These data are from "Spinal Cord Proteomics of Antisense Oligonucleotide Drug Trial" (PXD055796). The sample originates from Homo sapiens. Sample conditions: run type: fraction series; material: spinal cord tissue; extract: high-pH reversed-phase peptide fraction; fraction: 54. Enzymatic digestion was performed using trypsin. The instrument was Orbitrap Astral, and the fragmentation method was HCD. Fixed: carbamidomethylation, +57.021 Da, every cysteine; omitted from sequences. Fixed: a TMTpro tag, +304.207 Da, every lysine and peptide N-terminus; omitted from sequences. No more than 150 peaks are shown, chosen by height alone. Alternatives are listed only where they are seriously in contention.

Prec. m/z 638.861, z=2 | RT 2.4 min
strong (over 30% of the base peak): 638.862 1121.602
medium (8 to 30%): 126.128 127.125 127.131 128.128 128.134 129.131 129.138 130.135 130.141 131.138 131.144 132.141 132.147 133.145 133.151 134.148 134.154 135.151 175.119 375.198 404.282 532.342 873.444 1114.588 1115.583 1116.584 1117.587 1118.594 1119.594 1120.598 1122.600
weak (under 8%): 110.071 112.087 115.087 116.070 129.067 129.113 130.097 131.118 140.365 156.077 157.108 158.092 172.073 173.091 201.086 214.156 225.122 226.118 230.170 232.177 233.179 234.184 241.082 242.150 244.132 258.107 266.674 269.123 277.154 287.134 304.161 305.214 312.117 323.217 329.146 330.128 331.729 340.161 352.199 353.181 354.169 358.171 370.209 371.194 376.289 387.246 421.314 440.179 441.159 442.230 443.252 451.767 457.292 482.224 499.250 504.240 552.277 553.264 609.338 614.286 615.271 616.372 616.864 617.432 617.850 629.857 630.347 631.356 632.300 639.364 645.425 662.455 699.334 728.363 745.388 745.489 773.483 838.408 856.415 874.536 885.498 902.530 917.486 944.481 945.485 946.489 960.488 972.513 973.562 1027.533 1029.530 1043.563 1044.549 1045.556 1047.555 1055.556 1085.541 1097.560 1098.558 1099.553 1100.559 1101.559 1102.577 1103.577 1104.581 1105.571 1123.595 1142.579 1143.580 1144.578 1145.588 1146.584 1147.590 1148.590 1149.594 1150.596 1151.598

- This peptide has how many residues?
  Its length is 8 residues.

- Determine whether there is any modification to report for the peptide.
  No, nothing to report.

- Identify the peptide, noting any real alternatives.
  VQLQEAER [99%]

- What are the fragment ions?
  imm R-NH3 112.087 | reporter 126.128 | reporter 127.125 | reporter 127.131 | reporter 128.128 | reporter 128.134 | imm R 129.113 | reporter 129.131 | reporter 129.138 | reporter 130.135 | reporter 130.141 | reporter 131.138 | reporter 131.144 | reporter 132.141 | reporter 132.147 | reporter 133.145 | reporter 133.151 | reporter 134.148 | reporter 134.154 | reporter 135.151 | y1-H2O 157.108 | y1-NH3 158.092 | y1 175.119 | y2-NH3 287.134 | y2 304.161 | cleaved tag 305.214 | internal-EAE-H2O 312.117 | internal-QEA 329.146 | internal-EAE 330.128 | internal-LQE-H2O 353.181 | y3-NH3 358.171 | internal-QLQ 370.209 | internal-LQE 371.194 | y3 375.198 | a1 376.289 | b1 404.282 | internal-LQEA 442.230 | internal-QLQE 499.250 | y4 504.240 | b2 532.342 | y5-H2O 614.286 | y5-NH3 615.271 | a3 617.432 | p-H2O++ 629.857 | p-NH3++ 630.347 | y5 632.300 | p++ 638.862 | p++ 13C 639.364 | b3 645.425 | y6-NH3 728.363 | y6 745.388 | a4 745.489 | b4 773.483 | y7-NH3 856.415 | y7 873.444 | a5 874.536 | b5-NH3 885.498 | b5 902.530 | b6 973.562

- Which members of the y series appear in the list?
  y1, y2, y3, y4, y5, y6 and y7.

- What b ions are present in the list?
  b1, b2, b3, b4, b5 and b6.

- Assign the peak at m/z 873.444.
  What appears at m/z 873.444 is y7, namely the last 7 residues (QLQEAER), charge 1+.

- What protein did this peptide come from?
  Kinectin (KTN1, Q86UP2), residues 488 to 495.